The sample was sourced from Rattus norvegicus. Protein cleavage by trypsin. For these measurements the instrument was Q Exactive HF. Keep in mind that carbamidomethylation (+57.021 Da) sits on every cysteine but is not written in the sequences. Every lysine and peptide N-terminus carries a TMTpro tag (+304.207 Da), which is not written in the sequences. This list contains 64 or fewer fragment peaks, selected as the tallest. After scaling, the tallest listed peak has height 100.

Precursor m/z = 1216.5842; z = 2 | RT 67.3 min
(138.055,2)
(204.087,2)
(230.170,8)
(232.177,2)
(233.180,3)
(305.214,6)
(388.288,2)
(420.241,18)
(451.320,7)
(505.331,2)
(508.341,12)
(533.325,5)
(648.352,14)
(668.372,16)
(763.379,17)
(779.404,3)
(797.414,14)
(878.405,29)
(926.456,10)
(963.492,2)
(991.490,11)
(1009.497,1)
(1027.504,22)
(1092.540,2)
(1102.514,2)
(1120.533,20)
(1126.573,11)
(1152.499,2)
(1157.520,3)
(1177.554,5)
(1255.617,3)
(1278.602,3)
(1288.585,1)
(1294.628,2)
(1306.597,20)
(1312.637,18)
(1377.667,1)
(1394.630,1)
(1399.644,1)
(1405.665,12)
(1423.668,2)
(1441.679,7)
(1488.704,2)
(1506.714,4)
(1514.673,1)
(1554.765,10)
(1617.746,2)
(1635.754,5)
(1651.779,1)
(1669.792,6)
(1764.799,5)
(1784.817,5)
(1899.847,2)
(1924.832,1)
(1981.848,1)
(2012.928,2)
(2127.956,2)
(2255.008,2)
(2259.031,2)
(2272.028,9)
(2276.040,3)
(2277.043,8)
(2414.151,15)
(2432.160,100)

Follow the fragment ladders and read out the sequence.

The neutral mass of the precursor (m/z 1216.5842, 2+) is 2431.154 Da.

y series | from C-terminus | start H2O + H+ (19.018):
y1 451.320: +432.302 = K(+304.21)
y2 508.341: +57.021 = G
y3 668.372: +160.031 = C(+57.02)
y4 797.414: +129.042 = E
y5 926.456: +129.042 = E
y6 1027.504: +101.048 = T
y7 1126.573: +99.069 = V
y8 1255.617: +129.044 = E
y9 1312.637: +57.020 = G
y10 1441.679: +129.042 = E
y11 1554.765: +113.086 = L/I
y12 1669.792: +115.027 = D
y13 1784.817: +115.025 = D
y14 1899.847: +115.030 = D
y15 2012.928: +113.081 = L/I
Step from the final y ion to the whole peptide (MH+): 419.23 = D with the terminal +304.21

b series, reading in from the N-terminus, initial value a proton (1.007):
b1 420.241: +419.234 = D with the terminal +304.21
b2 533.325: +113.084 = L/I
b3 648.352: +115.027 = D
b4 763.379: +115.027 = D
b5 878.405: +115.026 = D
b6 991.490: +113.085 = L/I
b7 1120.533: +129.043 = E
b8 1177.554: +57.021 = G
b9 1306.597: +129.043 = E
b10 1405.665: +99.068 = V
b11 1506.714: +101.049 = T
b12 1635.754: +129.040 = E
b13 1764.799: +129.045 = E
b14 1924.832: +160.033 = C(+57.02)
b15 1981.848: +57.016 = G
What remains between the final b ion and the whole peptide (MH+, less water)? 432.30 = K(+304.21)

The peptide assignment is DIDDDLEGEVTEECGK, for which the calculated mass is 2431.156 Da. The steps do not tell L from I, so the letters chosen there are not shown by the ladders.

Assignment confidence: confident, 99%
Assigned peaks:
y1: 451.320
y2: 508.341
y3: 668.372
y4: 797.414
y5: 926.456
y6: 1027.504
y7: 1126.573
y8: 1255.617
y9: 1312.637
y10: 1441.679
y11: 1554.765
y12: 1669.792
y13: 1784.817
y14: 1899.847
y15: 2012.928
b1: 420.241
b2: 533.325
b3: 648.352
b4: 763.379
b5: 878.405
b6: 991.490
b7: 1120.533
b8: 1177.554
b9: 1306.597
b10: 1405.665
b11: 1506.714
b12: 1635.754
b13: 1764.799
b14: 1924.832
b15: 1981.848
y4-H2O: 779.404
y6-H2O: 1009.497
y9-H2O: 1294.628
y10-H2O: 1423.668
y12-H2O: 1651.779
b7-H2O: 1102.514
b9-H2O: 1288.585
b11-H2O: 1488.704
b12-H2O: 1617.746
a2: 505.331
a6: 963.492
a7: 1092.540
a9: 1278.602
a10: 1377.667
prec: 2432.160
intact tag: 305.214